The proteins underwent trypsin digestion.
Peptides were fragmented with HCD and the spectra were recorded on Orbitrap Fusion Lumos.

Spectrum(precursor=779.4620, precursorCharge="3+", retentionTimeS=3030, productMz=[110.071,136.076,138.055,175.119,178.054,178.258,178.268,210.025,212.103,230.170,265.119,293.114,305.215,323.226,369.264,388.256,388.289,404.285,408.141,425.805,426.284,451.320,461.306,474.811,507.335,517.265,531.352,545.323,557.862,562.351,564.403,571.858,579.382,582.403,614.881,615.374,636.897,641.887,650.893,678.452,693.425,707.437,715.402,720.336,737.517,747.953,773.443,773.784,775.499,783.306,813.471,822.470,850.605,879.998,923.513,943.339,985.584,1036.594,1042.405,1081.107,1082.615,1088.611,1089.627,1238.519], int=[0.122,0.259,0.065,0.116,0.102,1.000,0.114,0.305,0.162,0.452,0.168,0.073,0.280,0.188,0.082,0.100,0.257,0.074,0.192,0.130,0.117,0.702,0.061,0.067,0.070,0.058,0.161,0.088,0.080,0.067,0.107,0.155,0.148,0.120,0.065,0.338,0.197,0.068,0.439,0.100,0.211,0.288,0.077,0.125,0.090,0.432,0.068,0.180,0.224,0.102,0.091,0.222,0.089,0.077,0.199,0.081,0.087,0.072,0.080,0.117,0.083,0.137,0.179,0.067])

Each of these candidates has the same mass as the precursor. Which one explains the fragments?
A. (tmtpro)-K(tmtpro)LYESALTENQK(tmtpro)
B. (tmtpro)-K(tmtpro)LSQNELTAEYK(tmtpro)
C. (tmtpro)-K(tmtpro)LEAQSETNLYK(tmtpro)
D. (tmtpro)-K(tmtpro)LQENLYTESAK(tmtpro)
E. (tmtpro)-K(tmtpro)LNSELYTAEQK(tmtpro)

Pick A, (tmtpro)-K(tmtpro)LYESALTENQK(tmtpro).

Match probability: 0.99
Peak identities:
* 136.08 = imm. Y
* 305.22 = tag ion
* 369.26 = b1++
* 425.81 = b2++
* 451.32 = y1
* 507.34 = b3++
* 545.32 = y7-H2O++
* 562.35 = y2-NH3
* 571.86 = b4++
* 579.38 = y2
* 615.37 = b5++
* 641.89 = b6-H2O++
* 650.89 = b6++
* 693.43 = y3
* 707.44 = b7++
* 737.52 = b1
* 773.78 = p-NH3+++
* 813.47 = b9-H2O++
* 822.47 = y4
* 850.61 = b2
* 923.51 = y5
* 1036.59 = y6
* 1089.63 = y7-H2O